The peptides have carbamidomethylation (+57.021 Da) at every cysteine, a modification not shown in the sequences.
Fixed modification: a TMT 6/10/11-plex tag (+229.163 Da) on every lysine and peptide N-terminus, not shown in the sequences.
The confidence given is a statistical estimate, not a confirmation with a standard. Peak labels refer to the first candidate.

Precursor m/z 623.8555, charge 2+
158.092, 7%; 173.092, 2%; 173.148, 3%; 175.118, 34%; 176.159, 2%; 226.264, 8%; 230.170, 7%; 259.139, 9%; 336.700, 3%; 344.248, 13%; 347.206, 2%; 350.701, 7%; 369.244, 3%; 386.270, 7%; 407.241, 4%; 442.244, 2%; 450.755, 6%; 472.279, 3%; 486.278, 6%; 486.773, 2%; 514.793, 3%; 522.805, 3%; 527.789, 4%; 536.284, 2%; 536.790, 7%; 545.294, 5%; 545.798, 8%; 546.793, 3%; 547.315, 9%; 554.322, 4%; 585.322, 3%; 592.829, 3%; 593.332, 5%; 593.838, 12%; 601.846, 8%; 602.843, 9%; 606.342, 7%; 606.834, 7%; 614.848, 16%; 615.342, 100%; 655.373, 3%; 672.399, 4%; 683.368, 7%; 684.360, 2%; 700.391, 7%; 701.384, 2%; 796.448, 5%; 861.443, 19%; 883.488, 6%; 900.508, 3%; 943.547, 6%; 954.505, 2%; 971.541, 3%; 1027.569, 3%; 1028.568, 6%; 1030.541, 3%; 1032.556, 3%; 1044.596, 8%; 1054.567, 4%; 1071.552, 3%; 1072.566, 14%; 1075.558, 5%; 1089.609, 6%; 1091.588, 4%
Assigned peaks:
* 158.09 = y1-NH3+
* 173.09 = int(AT)
* 175.12 = y1+
* 230.17 = intact tag
* 259.14 = y2-NH3+
* 347.21 = y3+
* 350.70 = b4++
* 386.27 = b1+
* 407.24 = b5++
* 442.24 = b6-NH3++
* 450.76 = b6++
* 486.28 = b7++
* 527.79 = b8-H2O++
* 547.32 = y5+
* 554.32 = b3-NH3+
* 614.85 = prec-H2O++
* 615.34 = prec-NH3++
* 672.40 = a4+
* 683.37 = b4-NH3+
* 700.39 = b4+
* 796.45 = b5-NH3+
* 861.44 = y8+
* 883.49 = b6-NH3+
* 900.51 = b6+
* 943.55 = a7+
* 954.51 = b7-NH3+
* 971.54 = b7+
* 1054.57 = b8-H2O+
Best hit: RGQELSATR (prob. 0.99)
Precursor error: -2.2 ppm
Intensity explained: 62%
Source protein: Supervillin (SVIL, O95425)
Protein's organism: Homo sapiens
Observed mass: 1245.696 Da

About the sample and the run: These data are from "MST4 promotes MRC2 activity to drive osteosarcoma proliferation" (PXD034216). Sample species: Homo sapiens. Recorded for this sample: strain: SaOS-2; material: osteosarcoma cells; tmt mix: MST4 overexpression and empty vector control, three replicates each. The proteins had been digested by trypsin. The measurements used Orbitrap Fusion as the mass spectrometer and HCD for fragmentation.